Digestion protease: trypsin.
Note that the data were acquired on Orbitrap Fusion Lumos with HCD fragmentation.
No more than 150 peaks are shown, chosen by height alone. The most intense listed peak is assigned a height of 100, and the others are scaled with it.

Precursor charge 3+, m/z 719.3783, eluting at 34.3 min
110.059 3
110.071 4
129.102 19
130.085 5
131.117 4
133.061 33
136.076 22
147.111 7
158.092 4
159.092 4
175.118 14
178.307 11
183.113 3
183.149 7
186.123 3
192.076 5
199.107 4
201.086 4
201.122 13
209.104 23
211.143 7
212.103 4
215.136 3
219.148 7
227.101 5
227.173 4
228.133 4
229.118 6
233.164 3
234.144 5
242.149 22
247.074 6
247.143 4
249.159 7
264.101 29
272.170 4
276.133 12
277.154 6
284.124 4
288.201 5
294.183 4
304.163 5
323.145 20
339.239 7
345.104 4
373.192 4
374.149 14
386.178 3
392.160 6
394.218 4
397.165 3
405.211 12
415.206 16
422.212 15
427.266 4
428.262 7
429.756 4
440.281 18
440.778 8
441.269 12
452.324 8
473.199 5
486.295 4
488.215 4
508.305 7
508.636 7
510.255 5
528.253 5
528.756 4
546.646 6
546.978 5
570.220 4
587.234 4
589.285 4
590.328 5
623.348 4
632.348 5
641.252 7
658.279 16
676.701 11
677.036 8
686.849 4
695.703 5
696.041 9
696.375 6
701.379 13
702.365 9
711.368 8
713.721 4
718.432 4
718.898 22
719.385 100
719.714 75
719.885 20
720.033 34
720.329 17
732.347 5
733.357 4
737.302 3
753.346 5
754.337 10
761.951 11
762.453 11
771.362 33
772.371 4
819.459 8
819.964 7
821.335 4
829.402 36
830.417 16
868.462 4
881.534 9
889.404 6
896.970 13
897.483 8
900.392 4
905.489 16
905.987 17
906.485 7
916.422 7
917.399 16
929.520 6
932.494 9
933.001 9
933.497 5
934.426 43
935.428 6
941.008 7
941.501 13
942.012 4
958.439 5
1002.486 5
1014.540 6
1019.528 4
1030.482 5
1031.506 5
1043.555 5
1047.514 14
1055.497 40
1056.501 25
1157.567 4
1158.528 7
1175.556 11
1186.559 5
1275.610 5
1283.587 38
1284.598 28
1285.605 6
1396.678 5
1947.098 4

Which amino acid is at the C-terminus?
Arginine (R)

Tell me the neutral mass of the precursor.
In daltons, 2155.113, from (m/z − 1.00728) × 3.

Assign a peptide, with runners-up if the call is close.
AHNVPLKLPMPEPGELEER
Confidence: 99%

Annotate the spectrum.
y9 = 1055.497, y11 = 1283.587, y7 = 829.402, y11 M+1 = 1284.598, y9 M+1 = 1056.501, b2 = 209.104, b3 = 323.145, y7²⁺ = 415.206, b4 = 422.212, y1 = 175.118, internal PLKL = 452.324, internal PLK = 339.239, b8-H2O²⁺ = 428.262, y11 M+2 = 1285.605, y6 = 732.347, y12 = 1396.678, y8 = 958.439, y9²⁺ = 528.253, b6 = 632.348, y10 = 1186.559, y2 = 304.163, y9²⁺ M+1 = 528.756, internal EPG = 284.124, immonium H = 110.071, a4 = 394.218, y1-NH3 = 158.092, y6 M+1 = 733.357

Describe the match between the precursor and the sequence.
Taking 719.3771 as the calculated m/z, the error equals +1.6 ppm.

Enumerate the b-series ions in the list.
b2, b3, b4 and b6.